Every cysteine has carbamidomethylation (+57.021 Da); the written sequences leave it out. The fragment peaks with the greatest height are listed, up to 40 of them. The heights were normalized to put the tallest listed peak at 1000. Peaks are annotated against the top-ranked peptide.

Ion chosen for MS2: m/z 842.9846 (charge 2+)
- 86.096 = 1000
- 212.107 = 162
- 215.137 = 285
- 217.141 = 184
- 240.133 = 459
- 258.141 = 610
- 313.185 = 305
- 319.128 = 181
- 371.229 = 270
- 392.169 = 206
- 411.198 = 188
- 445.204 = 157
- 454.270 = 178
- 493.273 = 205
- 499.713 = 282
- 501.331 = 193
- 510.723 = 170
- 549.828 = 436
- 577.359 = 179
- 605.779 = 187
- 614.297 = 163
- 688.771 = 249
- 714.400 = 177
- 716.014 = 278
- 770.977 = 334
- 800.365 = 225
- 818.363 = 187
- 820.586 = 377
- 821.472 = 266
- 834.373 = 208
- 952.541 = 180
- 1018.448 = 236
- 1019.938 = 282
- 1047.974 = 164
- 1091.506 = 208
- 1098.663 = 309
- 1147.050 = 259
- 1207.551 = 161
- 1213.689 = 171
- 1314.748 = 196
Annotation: 86.096 is immonium L/I, 240.133 is b2-H2O, 258.141 is b2, 371.229 is b3, 454.270 is b4-H2O, 549.828 is y9++, 1098.663 is y9, 1213.689 is y10, 1314.748 is y11
Shortlist: {"(+43.01)-TLLTDPIFRPLVEK": 0.40}
Precursor neutral mass: 1683.955 Da

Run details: Sample: Morus alba. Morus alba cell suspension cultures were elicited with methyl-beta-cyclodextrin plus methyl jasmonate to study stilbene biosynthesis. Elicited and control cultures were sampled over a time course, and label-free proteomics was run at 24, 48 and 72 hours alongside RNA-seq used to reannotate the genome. The sample: material: suspension culture cells; extract: total protein, phenol extraction, tryptic digest. Digestion protease: trypsin. These are CID spectra acquired on 6550 iFunnel Q-TOF LC/MS.